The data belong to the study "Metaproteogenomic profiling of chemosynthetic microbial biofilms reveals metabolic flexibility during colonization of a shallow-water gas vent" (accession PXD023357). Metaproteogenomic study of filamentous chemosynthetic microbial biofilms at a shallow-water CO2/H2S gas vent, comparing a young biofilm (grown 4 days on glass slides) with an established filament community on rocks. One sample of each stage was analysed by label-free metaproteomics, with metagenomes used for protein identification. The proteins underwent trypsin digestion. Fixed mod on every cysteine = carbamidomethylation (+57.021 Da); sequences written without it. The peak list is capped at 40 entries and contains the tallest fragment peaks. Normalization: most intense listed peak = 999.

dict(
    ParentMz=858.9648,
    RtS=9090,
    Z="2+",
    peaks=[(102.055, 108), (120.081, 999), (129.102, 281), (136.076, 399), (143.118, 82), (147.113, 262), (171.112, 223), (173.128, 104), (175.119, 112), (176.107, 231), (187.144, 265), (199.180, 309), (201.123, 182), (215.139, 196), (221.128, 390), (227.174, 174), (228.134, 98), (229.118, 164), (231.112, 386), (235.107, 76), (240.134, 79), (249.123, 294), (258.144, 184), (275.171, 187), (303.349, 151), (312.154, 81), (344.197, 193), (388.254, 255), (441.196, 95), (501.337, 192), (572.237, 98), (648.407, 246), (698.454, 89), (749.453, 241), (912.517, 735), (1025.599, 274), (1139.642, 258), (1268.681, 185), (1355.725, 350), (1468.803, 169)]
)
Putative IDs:
1. FTLSENIYTFLLQK - firm, 99%
Mods: none; Elemental formula: C82H125N17O23; Error: +0.9 ppm; Explained intensity: 84%; Bonds covered: 12 of 13; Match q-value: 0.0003; Observed mass: 1715.915 Da
Peak annotations: 147.113 [y(1)], 275.171 [y(2)], 388.254 [y(3)], 501.337 [y(4)], 648.407 [y(5)], 749.453 [y(6)], 912.517 [y(7)], 1025.599 [y(8)], 1139.642 [y(9)], 1268.681 [y(10)], 1355.725 [y(11)], 1468.803 [y(12)], 249.123 [b(2)], 129.102 [y(1)-H2O], 258.144 [y(2)-NH3], 231.112 [b(2)-H2O], 344.197 [b(3)-H2O], 221.128 [a(2)], 173.128 [internal-LS-CO], 187.144 [internal-TL-CO], 199.180 [internal-LL-CO], 201.123 [internal-LS], 215.139 [internal-TL], 227.174 [internal-LL], 228.134 [internal-NI], 102.055 [imm(E)], 120.081 [imm(F)], 136.076 [imm(Y)]